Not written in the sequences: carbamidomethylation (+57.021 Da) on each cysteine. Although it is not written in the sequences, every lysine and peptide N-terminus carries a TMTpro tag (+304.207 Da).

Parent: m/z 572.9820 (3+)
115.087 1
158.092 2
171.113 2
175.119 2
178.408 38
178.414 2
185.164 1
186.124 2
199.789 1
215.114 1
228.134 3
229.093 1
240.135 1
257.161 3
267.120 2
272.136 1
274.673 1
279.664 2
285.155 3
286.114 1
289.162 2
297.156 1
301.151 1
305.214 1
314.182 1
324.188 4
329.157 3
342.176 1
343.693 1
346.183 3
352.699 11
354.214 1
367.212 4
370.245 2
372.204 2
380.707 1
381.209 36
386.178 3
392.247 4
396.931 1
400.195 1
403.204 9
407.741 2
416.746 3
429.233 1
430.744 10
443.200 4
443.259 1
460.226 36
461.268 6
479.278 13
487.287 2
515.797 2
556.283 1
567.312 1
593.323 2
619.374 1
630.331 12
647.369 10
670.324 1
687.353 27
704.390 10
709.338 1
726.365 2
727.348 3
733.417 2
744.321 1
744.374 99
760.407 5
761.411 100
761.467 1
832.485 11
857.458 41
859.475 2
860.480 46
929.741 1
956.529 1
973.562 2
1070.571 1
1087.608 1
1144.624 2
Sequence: SSPAGGVLGGGLGGGGGR
Conf.: confident
Alternatives: none found
Molecular formula: C65[13C]7H122N22[15N]2O24; Error: +0.1 ppm; Bond coverage: 16 of 17; Source protein: Mannosyl-oligosaccharide 1,2-alpha-mannosidase IA (MAN1A1, P33908); Taxon: Homo sapiens; Precursor neutral mass: 1715.924 Da
Fragment annotation: 175.12 (y1); 289.16 (y3); 346.18 (y4); 403.20 (y5); 460.23 (y6); 630.33 (y8); 687.35 (y9); 744.37 (y10); 857.46 (y11); 429.23 (y11²⁺); 956.53 (y12); 1070.57 (y14); 381.21 (y15³⁺); 392.25 (b1); 479.28 (b2); 647.37 (b4); 704.39 (b5); 761.41 (b6); 860.48 (b7); 973.56 (b8); 1087.61 (b10); 1144.62 (b11); 158.09 (y1-NH3); 215.11 (y2-NH3); 272.14 (y3-NH3); 329.16 (y4-NH3); 386.18 (y5-NH3); 443.20 (y6-NH3); 556.28 (y7-NH3); 670.32 (y9-NH3); 727.35 (y10-NH3); 461.27 (b2-H2O); 619.37 (a4); 733.42 (a6); 832.49 (a7); 171.11 (internal-LG); 228.13 (internal-LGG); 229.09 (internal-GGGG); 285.16 (internal-AGGV); 305.21 (whole tag)

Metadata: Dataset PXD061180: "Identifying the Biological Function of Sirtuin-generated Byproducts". Sample organism: Homo sapiens. Recorded for this sample: strain: HCT116; material: cell lysate; extract: soluble fraction after 48-58 °C heat gradient; multiplexed treatments: water control, O-acetyl-ADP-ribose, ADP-ribose, nicotinamide, NAD, AMP (1 mM each). Proteins were subjected to digestion with trypsin. The measurements used Orbitrap Fusion Lumos as the mass spectrometer and HCD for fragmentation.